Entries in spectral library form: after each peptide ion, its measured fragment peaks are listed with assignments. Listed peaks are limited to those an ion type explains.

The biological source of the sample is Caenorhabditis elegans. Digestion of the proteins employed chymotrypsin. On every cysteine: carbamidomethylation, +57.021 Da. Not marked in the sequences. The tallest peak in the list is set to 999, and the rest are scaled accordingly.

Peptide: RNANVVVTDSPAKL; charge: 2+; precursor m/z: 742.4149
169.097,65[PA internal] 185.092,32[SP internal] 200.140,90[AK internal]
243.171,59[y2-NH3] 256.130,49[SPA internal] 260.197,270[y2]
297.193,217[PAK internal] 384.225,49[ANVV internal] 428.288,147[y4]
456.232,38[b4] 515.320,109[y5] 527.306,67[a5]
555.301,157[b5] 626.375,87[a6] 637.343,46[b6-NH3]
654.370,398[b6] 725.444,146[a7] 731.395,37[y7]
736.411,36[b7-NH3] 753.438,340[b7] 826.491,37[a8]
836.476,47[b8-H2O] 854.486,106[b8] 951.502,42[b9-H2O]
952.488,118[b9-NH3] 969.513,999[b9] 1028.549,112[a10]
1038.533,193[b10-H2O] 1056.544,488[b10] 1196.640,435[a12]
1224.635,295[b12]
Match confidence: 99%

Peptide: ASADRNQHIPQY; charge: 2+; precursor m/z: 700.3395
136.076,26[imm. Y] 198.124,174[PQ-CO internal] 226.119,740[PQ internal]
292.130,183[y2-H2O] 310.140,131[y2] 390.167,168[y3-NH3]
407.194,564[y3] 501.243,30[b5] 536.270,29[RNQH internal]
615.286,50[b6] 715.350,74[a7] 726.322,26[b7-NH3]
743.346,195[b7] 852.409,557[a8] 863.380,69[b8-NH3]
880.405,832[b8] 965.494,999[a9] 993.487,468[b9]
Match confidence: 99%

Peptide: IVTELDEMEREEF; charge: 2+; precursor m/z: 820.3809
166.086,69[y1] 185.165,655[a2] 201.124,87[VT internal]
203.103,193[TE-CO internal] 213.160,410[b2] 231.098,317[TE internal]
245.077,60[DE internal] 277.119,64[y2-H2O] 296.197,104[b3-H2O]
312.156,58[VTE-H2O internal] 314.208,78[b3] 330.167,53[VTE internal]
344.182,74[TEL internal] 425.240,81[b4-H2O] 443.251,77[b4]
580.274,201[y4] 709.316,126[y5] 840.358,275[y6]
951.388,133[y7-H2O] 969.400,540[y7] 1066.415,50[y8-H2O]
1084.426,779[y8] 1179.494,67[y9-H2O] 1197.510,631[y9]
1308.540,74[y10-H2O] 1326.553,278[y10] 1345.624,55[b11]
1409.589,82[y11-H2O] 1427.601,999[y11] 1526.669,93[y12]
Match confidence: 99%